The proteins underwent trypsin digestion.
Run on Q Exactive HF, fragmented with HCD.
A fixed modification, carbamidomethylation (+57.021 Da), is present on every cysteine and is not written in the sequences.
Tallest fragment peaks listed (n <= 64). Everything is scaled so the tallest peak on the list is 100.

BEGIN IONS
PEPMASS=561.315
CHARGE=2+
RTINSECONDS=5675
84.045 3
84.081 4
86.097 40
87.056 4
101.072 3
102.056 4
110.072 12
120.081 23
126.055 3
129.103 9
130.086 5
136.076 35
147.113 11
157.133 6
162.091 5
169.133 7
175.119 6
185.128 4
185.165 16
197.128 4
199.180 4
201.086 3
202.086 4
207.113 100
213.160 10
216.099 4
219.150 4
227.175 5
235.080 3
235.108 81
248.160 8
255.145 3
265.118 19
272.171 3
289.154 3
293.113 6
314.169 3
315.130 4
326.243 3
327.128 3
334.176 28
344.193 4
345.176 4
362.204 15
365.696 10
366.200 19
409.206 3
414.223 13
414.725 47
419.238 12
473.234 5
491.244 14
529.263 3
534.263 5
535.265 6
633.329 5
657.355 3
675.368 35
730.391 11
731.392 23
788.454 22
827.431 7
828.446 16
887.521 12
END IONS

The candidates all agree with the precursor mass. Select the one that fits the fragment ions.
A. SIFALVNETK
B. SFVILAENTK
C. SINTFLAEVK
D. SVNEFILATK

B, namely SFVILAENTK. Series b and y, matched ions: 3 for A, 9 for B, 1 for C and 2 for D.

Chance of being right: 0.99
Fragment assignments:
147.113 y1 +K
248.160 y2 +T
362.204 y3 +N
491.244 y4 +E
675.368 y6 +LA
788.454 y7 +I
887.521 y8 +V
235.108 b2 +SF
334.176 b3 +V
129.103 y1-H2O
130.086 y1-NH3
344.193 y3-H2O
345.176 y3-NH3
473.234 y4-H2O
657.355 y6-H2O
207.113 a2
157.133 int LA-CO
185.128 int LA
185.165 int VI-CO
199.180 int IL-CO
201.086 int AE
213.160 int VI
216.099 int NT
227.175 int IL
314.169 int LAE
315.130 int AEN
326.243 int VIL
84.045 imm. E-H2O
84.081 imm. K-NH3
86.097 imm. L/I
87.056 imm. N
102.056 imm. E
120.081 imm. F